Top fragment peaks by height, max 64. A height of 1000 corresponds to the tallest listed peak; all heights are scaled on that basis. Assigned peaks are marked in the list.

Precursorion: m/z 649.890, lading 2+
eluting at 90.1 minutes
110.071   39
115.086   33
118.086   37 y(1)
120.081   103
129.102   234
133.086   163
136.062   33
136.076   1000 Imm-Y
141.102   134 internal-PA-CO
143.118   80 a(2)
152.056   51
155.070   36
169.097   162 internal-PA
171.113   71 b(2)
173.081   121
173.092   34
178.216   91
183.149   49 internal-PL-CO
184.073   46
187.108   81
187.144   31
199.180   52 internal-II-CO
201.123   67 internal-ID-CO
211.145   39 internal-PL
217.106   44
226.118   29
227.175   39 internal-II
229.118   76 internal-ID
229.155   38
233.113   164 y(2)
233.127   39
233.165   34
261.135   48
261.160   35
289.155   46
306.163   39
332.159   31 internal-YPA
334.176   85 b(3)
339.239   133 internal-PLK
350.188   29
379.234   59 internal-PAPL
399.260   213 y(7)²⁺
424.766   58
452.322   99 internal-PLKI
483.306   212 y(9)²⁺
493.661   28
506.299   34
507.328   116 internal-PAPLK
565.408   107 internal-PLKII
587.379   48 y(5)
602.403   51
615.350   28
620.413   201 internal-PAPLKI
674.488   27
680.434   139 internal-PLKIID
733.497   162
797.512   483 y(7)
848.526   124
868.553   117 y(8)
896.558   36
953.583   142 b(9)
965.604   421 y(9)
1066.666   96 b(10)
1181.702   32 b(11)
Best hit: GLYPAPLKIIDV [firm]
Molecular formula: C63H103N13O16
Calculated monoisotopic mass: 1297.7646 Da
Bond coverage: 8 of 11
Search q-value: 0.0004
Protein's organism: Homo sapiens
Observed mass: 1297.765 Da
Residues whose order the peaks leave open: G1-L2, P6-L7, K8-I9

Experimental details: The biological source of the sample is Homo sapiens. Sample details: extract: HLA-I bound peptides (immunoprecipitation). No protease was added before measurement. MS2 spectra: HCD, acquired on Orbitrap Fusion Lumos.